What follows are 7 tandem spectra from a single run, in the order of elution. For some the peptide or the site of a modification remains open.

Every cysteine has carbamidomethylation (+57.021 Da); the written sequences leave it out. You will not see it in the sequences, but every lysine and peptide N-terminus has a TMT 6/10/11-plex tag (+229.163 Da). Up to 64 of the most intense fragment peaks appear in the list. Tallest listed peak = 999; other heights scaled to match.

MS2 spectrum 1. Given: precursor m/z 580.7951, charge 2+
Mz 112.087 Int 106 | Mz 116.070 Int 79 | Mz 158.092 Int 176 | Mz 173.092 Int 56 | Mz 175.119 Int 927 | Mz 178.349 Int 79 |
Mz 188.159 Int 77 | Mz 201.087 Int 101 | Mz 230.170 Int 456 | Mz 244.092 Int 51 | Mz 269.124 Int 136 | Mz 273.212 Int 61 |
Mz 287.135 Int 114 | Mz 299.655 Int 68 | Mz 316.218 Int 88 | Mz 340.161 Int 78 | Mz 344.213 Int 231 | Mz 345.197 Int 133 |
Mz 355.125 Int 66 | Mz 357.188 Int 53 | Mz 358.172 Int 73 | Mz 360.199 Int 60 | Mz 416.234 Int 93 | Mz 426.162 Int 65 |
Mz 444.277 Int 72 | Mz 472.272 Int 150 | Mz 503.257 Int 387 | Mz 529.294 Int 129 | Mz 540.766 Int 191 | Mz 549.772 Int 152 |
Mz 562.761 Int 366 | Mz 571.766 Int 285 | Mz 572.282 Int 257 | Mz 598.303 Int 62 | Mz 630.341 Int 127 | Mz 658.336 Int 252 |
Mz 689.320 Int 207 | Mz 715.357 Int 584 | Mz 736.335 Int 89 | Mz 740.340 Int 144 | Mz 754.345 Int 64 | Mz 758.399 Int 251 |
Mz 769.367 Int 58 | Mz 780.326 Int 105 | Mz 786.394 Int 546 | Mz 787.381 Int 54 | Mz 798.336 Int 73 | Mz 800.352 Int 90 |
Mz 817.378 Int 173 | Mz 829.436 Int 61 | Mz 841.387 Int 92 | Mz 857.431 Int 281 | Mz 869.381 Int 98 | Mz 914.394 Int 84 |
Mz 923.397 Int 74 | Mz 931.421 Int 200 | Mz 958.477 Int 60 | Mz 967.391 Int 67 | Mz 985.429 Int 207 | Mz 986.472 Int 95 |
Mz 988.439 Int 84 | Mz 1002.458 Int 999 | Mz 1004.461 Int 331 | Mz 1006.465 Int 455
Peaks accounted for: 175.119 -> y1; 503.257 -> y5; 689.320 -> y7; 817.378 -> y8; 344.213 -> b1; 472.272 -> b2; 529.294 -> b3; 658.336 -> b4; 715.357 -> b5; 786.394 -> b6; 857.431 -> b7; 986.472 -> b8; 158.092 -> y1-17; 287.135 -> y2-17; 357.188 -> y3-18; 358.172 -> y3-17; 800.352 -> y8-17; 769.367 -> b6-17; 316.218 -> a1; 444.277 -> a2; 630.341 -> a4; 758.399 -> a6; 829.436 -> a7; 958.477 -> a8; 572.282 -> precursor-17^2+; 173.092 -> internal AE-28; 201.087 -> internal AE; 244.092 -> internal GEG; 112.087 -> imm R-17; 230.170 -> cleaved tag
Best match: NQGEGAAER (secure, 99%)
Molecular formula: C43[13C]4H78N15[15N]O18
Error: -2.4 ppm
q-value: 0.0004
Order not shown by the fragments: none

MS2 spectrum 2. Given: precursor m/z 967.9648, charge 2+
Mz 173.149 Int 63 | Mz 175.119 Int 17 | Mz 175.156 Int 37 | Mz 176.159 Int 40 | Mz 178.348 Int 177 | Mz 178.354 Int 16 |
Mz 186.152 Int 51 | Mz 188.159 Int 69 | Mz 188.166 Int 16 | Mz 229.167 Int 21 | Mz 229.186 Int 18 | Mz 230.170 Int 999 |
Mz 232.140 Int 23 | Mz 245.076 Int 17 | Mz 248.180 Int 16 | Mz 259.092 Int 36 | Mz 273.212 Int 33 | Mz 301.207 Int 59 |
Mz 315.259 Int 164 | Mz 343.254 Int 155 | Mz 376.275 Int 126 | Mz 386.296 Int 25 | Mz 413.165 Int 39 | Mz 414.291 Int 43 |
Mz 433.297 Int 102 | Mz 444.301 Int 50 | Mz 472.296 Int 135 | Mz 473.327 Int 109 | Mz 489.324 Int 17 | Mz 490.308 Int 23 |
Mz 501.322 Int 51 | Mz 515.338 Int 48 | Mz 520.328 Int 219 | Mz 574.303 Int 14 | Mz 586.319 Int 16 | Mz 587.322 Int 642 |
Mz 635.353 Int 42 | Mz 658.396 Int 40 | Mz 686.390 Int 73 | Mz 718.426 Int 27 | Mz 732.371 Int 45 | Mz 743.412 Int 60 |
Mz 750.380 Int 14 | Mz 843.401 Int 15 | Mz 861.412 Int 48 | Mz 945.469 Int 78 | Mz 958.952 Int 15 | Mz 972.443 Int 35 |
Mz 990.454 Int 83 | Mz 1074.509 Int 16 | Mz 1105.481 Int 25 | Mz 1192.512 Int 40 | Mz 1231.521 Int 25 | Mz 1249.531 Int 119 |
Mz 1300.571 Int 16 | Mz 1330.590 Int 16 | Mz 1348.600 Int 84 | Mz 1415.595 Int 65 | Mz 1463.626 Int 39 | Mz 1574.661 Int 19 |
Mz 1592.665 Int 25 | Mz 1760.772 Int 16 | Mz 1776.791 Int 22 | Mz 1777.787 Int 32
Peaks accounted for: 376.275 -> y1; 433.297 -> y2; 520.328 -> y3; 635.353 -> y4; 732.371 -> y5; 861.412 -> y6; 990.454 -> y7; 1105.481 -> y8; 1192.512 -> y9; 1249.531 -> y10; 1348.600 -> y11; 1463.626 -> y12; 1592.665 -> y13; 343.254 -> b1; 472.296 -> b2; 587.322 -> b3; 686.390 -> b4; 743.412 -> b5; 945.469 -> b7; 1074.509 -> b8; 1300.571 -> b10; 1415.595 -> b11; 843.401 -> y6-18; 972.443 -> y7-18; 1231.521 -> y10-18; 1330.590 -> y11-18; 1574.661 -> y13-18; 315.259 -> a1; 444.301 -> a2; 658.396 -> a4; 958.952 -> precursor-18^2+; 245.076 -> internal ED; 259.092 -> internal EE; 230.170 -> cleaved tag
Best match: IEDVGSDEED(-18.01)DSGK (favoured, 80%); or IEDVGSDEE(-18.01)DDSGK (outside chance, 10%)

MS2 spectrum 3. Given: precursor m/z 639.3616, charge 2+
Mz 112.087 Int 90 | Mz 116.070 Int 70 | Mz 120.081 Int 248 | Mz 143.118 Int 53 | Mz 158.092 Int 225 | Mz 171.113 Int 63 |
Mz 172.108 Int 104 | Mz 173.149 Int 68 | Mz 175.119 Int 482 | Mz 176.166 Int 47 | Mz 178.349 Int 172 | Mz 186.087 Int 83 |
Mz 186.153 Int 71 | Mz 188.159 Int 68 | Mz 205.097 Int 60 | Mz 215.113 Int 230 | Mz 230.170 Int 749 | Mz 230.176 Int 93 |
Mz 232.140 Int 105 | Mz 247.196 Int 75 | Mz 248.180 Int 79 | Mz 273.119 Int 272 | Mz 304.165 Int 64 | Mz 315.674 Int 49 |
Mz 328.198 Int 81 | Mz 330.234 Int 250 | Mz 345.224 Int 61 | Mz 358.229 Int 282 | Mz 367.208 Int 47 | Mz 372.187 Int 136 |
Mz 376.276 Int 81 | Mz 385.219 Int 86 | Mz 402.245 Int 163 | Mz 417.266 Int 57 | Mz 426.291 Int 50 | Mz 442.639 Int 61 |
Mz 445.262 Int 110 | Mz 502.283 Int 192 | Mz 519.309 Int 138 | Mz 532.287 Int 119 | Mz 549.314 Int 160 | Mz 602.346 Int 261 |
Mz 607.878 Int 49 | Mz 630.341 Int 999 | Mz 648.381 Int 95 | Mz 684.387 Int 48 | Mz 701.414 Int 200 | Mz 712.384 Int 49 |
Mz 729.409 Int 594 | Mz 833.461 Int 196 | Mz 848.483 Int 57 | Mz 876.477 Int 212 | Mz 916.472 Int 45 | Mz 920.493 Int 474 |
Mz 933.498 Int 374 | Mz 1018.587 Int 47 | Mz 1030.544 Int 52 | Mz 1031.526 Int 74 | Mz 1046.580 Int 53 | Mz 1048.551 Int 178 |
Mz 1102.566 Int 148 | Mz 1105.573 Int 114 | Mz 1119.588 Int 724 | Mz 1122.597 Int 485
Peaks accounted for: 175.119 -> y1; 232.140 -> y2; 345.224 -> y3; 402.245 -> y4; 549.314 -> y5; 648.381 -> y6; 833.461 -> y8; 920.493 -> y9; 358.229 -> b1; 445.262 -> b2; 502.283 -> b3; 630.341 -> b4; 729.409 -> b5; 876.477 -> b6; 933.498 -> b7; 1046.580 -> b8; 158.092 -> y1-17; 215.113 -> y2-17; 328.198 -> y3-17; 385.219 -> y4-17; 532.287 -> y5-17; 712.384 -> b5-17; 916.472 -> b7-17; 330.234 -> a1; 417.266 -> a2; 602.346 -> a4; 701.414 -> a5; 848.483 -> a6; 1018.587 -> a8; 143.118 -> internal GL-28; 171.113 -> internal GL; 186.087 -> internal GQ; 205.097 -> internal FG; 273.119 -> internal SGQ; 304.165 -> internal VFG; 372.187 -> internal SGQV; 112.087 -> imm R-17; 120.081 -> imm F; 230.170 -> cleaved tag
Best match: QSGQVFGLGR (secure, 99%)
Molecular formula: C53[13C]4H93N16[15N]O16
Error: -0.3 ppm
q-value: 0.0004
Order not shown by the fragments: none

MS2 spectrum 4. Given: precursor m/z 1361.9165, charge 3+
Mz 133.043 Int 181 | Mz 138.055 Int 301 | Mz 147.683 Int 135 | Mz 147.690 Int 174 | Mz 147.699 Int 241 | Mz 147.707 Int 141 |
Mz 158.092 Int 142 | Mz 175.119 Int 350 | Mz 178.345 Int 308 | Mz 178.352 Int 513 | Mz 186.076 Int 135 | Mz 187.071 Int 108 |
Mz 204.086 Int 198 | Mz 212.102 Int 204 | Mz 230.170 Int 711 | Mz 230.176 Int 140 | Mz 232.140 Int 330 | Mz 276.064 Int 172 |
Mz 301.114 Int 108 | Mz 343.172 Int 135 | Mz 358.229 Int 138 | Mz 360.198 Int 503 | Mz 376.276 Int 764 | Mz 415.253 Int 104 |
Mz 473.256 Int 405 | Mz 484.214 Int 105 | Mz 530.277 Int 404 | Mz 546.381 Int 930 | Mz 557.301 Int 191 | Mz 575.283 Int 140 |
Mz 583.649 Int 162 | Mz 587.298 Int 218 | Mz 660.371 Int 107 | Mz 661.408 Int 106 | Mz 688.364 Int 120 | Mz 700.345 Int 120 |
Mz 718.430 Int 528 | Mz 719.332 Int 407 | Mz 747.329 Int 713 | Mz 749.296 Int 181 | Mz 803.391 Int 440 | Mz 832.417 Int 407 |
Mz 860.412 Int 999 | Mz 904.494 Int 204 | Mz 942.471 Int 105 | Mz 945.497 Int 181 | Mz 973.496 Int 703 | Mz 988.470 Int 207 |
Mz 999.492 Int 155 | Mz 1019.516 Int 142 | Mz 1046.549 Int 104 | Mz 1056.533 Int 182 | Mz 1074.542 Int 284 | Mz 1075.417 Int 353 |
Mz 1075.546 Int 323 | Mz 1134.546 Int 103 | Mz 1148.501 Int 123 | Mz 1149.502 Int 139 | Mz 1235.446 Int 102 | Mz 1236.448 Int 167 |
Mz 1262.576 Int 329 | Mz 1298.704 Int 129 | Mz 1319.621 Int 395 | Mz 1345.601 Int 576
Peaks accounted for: 376.276 -> y1; 546.381 -> y3; 661.408 -> y4; 718.430 -> y5; 904.494 -> y7; 1019.516 -> y8; 1134.546 -> y9; 358.229 -> b1; 473.256 -> b2; 587.298 -> b3; 747.329 -> b4; 860.412 -> b5; 973.496 -> b6; 1074.542 -> b7; 1056.533 -> b7-18; 719.332 -> a4; 832.417 -> a5; 945.497 -> a6; 1046.549 -> a7; 301.114 -> internal GDQ; 484.214 -> internal PNSGQ; 133.043 -> imm C(cam); 230.170 -> cleaved tag; 1075.546 -> b7 iso1
Best match: QDNCLLTPNSGQEDADN(+0.98)DGVGDQCDDDADGDGIK picked at isotope +1 (outside chance, 30%); or QDNCLLTPN(+0.98)SGQEDADNDGVGDQCDDDADGDGIK picked at isotope +1 (outside chance, 25%); or QDNCLLTPNSGQEDADNDGVGDQCDDDADGDGIK picked at isotope +2 (outside chance, 20%); or QDNCLLTPNSGQEDADNDGVGDQ(+0.98)CDDDADGDGIK picked at isotope +1 (outside chance, 5%)

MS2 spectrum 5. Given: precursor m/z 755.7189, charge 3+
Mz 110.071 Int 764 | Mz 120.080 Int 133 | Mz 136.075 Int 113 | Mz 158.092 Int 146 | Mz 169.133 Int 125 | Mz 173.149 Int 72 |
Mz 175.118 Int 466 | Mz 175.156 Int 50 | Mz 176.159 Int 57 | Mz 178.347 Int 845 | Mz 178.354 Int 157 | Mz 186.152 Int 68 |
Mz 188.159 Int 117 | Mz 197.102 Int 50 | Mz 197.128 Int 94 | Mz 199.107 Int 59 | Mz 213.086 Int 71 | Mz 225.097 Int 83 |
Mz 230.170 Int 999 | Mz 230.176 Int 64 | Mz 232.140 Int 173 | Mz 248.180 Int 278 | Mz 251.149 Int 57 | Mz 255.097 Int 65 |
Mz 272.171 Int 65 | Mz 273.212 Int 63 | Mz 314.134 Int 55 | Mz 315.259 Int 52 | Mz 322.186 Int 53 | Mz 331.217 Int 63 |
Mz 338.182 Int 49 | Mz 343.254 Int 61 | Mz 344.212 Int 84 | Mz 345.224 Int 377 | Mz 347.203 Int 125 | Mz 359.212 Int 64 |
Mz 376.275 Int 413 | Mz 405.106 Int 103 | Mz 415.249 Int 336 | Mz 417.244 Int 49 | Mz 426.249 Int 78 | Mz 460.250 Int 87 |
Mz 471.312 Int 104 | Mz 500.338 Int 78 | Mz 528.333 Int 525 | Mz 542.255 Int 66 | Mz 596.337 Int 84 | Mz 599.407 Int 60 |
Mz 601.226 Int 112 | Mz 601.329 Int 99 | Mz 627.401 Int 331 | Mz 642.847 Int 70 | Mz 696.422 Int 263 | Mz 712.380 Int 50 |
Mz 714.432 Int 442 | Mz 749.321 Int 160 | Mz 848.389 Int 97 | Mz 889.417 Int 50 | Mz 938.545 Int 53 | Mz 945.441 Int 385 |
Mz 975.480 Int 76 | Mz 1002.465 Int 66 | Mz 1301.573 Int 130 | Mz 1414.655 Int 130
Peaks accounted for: 175.118 -> y1; 232.140 -> y2; 345.224 -> y3; 460.250 -> y4; 749.321 -> y6; 848.389 -> y7; 945.441 -> y8; 1301.573 -> y12; 1414.655 -> y13; 344.212 -> b1; 415.249 -> b2; 528.333 -> b3; 627.401 -> b4; 714.432 -> b5; 426.249 -> b6^2+; 158.092 -> y1-17; 696.422 -> b5-18; 417.244 -> b6-18^2+; 601.329 -> b10-18^2+; 500.338 -> a3; 599.407 -> a4; 169.133 -> internal PV-28; 197.102 -> internal SH-28; 197.128 -> internal PV; 199.107 -> internal TP; 225.097 -> internal SH; 251.149 -> internal HL; 338.182 -> internal SHL; 405.106 -> internal CED; 601.226 -> internal PVCED; 110.071 -> imm H; 230.170 -> cleaved tag
Best match: NALVSHLD(-18.01)GTTPVCEDIGR (uncertain, 55%); or NALVSHLDGT(-18.01)TPVCEDIGR (outside chance, 15%); or NALVSHLDGTT(-18.01)PVCEDIGR (outside chance, 15%)

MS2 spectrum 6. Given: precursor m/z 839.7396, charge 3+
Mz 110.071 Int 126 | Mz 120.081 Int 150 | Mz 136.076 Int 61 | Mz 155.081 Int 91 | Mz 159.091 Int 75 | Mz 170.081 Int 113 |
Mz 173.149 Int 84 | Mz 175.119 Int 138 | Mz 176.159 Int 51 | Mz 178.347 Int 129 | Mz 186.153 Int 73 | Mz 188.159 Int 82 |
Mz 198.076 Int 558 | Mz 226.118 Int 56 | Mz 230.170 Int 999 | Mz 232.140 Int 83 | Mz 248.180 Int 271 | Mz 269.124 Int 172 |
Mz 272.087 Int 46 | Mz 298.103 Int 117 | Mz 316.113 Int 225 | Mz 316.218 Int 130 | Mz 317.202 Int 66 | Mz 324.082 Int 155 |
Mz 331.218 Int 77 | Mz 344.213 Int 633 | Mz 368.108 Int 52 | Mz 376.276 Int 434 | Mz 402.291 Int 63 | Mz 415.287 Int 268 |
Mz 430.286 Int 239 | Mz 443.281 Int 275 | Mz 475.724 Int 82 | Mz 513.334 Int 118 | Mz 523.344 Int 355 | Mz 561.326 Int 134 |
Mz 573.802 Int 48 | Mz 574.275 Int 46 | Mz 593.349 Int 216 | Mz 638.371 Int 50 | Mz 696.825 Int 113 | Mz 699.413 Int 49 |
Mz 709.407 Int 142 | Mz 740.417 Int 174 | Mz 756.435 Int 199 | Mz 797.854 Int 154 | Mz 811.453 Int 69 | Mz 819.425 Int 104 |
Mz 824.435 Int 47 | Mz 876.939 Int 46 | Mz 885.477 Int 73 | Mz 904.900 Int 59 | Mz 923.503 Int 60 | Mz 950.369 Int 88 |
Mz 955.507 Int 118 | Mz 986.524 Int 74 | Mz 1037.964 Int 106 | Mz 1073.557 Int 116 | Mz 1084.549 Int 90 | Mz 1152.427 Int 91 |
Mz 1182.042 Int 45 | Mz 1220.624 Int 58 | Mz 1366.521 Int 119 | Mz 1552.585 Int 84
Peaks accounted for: 376.276 -> y1; 523.344 -> y2; 638.371 -> y3; 709.407 -> y4; 824.435 -> y5; 923.503 -> y6; 1037.964 -> y16^2+; 344.213 -> b1; 443.281 -> b2; 316.218 -> a1; 415.287 -> a2; 120.081 -> imm F; 230.170 -> cleaved tag
Best match: NVPQEESLEDSDVDADFK with a sodium ion in place of a proton (+21.982 Da); the site is not settled (uncertain, 40%)

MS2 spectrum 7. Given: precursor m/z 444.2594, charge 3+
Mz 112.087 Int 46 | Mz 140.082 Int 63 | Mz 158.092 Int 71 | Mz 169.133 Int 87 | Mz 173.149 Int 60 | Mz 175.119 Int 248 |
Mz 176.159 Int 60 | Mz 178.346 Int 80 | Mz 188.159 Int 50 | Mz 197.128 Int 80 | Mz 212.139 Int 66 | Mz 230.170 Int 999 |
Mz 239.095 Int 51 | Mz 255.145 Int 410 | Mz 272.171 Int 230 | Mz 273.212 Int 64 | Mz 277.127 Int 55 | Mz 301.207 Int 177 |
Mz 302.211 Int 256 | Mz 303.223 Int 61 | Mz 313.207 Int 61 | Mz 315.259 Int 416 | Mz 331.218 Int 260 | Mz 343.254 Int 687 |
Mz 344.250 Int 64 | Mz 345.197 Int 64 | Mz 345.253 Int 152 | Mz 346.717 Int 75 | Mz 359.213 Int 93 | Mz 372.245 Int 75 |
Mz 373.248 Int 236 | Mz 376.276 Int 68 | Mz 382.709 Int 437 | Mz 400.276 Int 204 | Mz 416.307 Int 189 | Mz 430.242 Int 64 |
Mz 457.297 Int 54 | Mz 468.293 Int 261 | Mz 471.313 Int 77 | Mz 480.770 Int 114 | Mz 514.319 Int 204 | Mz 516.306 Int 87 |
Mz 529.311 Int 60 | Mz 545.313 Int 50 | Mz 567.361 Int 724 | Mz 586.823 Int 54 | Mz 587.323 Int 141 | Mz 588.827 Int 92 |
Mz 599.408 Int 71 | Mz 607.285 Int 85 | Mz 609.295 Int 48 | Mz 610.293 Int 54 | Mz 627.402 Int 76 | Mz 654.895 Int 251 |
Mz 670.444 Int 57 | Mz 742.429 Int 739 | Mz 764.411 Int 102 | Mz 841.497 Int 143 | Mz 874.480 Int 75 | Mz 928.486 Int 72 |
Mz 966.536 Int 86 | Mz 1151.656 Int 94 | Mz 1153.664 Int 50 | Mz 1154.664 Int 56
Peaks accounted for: 175.119 -> y1; 272.171 -> y2; 468.293 -> y4; 567.361 -> y5; 874.480 -> y8; 343.254 -> b1; 400.276 -> b2; 457.297 -> b3; 514.319 -> b4; 627.402 -> b5; 764.411 -> b6; 158.092 -> y1-17; 255.145 -> y2-17; 315.259 -> a1; 599.408 -> a5; 112.087 -> imm R-17; 230.170 -> cleaved tag
Best match: IGGGIDVPVPR and a sodium ion in place of a proton (+21.982 Da), position not fixed by the fragments (probable, 90%)

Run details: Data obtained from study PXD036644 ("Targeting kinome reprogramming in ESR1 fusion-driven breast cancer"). The study's record names Homo sapiens and Mus musculus. Experimental condition: material: patient-derived xenograft tumor; clinical group: ER-positive breast cancer; fraction: 04. Digest: trypsin. For these measurements the instrument was LTQ Orbitrap and fragmentation was done by HCD.